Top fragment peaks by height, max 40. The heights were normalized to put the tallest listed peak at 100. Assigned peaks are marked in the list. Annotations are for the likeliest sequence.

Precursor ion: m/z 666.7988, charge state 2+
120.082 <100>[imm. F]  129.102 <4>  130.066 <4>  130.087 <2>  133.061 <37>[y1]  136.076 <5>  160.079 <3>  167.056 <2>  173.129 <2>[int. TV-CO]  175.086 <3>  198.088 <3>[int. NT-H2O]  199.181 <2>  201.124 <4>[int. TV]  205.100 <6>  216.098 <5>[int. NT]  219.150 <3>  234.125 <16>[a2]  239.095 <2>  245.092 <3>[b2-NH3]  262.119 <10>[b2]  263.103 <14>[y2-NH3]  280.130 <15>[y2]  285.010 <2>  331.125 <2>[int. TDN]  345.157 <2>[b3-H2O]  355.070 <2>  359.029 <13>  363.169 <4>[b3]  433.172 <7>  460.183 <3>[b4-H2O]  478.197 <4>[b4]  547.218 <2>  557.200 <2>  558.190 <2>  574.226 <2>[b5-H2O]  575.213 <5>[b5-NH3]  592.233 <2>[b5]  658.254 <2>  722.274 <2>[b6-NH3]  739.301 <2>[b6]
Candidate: NFTDNFNTVFN (confidence 0.99)
PTMs: none; Chemical formula: C60H81N15O20; Error: +3.6 ppm; Explained intensity: 78%; Cleavages seen: 7 of 10; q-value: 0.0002; Source protein: PpiC domain-containing protein (HMPREF9195_01846, A0AA87TEE2); Position in protein: 498-508; Neutral mass: 1331.583 Da

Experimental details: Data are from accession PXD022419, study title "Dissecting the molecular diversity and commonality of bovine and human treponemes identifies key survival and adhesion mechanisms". Sample details: material: cell pellet. The digesting enzyme was trypsin. Spectrometer: Q Exactive.